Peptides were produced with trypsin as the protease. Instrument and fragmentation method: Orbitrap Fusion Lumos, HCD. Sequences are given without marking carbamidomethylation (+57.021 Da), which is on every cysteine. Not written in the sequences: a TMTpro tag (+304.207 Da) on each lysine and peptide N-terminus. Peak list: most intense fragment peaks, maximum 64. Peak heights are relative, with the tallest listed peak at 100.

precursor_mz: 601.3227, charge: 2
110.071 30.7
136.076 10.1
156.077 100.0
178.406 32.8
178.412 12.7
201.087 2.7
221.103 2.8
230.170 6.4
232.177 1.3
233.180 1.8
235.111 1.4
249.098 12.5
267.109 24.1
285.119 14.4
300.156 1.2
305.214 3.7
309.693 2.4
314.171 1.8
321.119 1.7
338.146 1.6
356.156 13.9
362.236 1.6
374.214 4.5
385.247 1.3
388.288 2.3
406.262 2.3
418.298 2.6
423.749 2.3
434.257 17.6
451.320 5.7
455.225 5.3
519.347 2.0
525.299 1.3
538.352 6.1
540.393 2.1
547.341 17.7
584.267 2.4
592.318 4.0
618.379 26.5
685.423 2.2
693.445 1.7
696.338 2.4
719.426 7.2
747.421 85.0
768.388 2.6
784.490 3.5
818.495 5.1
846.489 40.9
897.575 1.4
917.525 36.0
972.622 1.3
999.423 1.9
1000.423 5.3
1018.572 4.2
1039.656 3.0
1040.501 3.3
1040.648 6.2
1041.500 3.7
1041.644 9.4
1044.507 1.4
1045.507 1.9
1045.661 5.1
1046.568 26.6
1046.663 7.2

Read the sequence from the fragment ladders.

A precursor at m/z 601.3227 with charge 2+ means a neutral mass of 1200.631 Da.

From the C-terminus, the y series, with water plus one proton (19.018) as its origin:
y1 156.077: +137.059 = H
y2 285.119: +129.042 = E
y3 356.156: +71.037 = A
y4 455.225: +99.069 = V
y5 584.267: +129.042 = E
y7 768.388: +184.121 = possibly A + L/I (order not shown)
What is left from the last y ion to MH+: 433.25 = E with the terminal +304.21

We read the b series from the N-terminus, starting from a proton (1.007):
b1 434.257: +433.250 = E with the terminal +304.21
b2 547.341: +113.084 = L/I
b3 618.379: +71.038 = A
b4 747.421: +129.042 = E
b5 846.489: +99.068 = V
b6 917.525: +71.036 = A
b7 1046.568: +129.043 = E
End of the b ladder to MH+ - H2O: 137.06 = H

The matched sequence, ELAEVAEH, has a theoretical mass of 1200.631 Da. The steps do not tell L from I, so the letters chosen there are not shown by the ladders.

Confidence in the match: confident, 99%
Annotation:
156.08 → y1
285.12 → y2
356.16 → y3
455.23 → y4
584.27 → y5
768.39 → y7
434.26 → b1
547.34 → b2
618.38 → b3
747.42 → b4
846.49 → b5
917.53 → b6
1046.57 → b7
267.11 → y2-18
338.15 → y3-18
406.26 → a1
519.35 → a2
719.43 → a4
818.50 → a5
1018.57 → a7
592.32 → precursor-18^2+
201.09 → AE internal
300.16 → AEV internal
314.17 → LAE internal
110.07 → Imm-H
305.21 → cleaved tag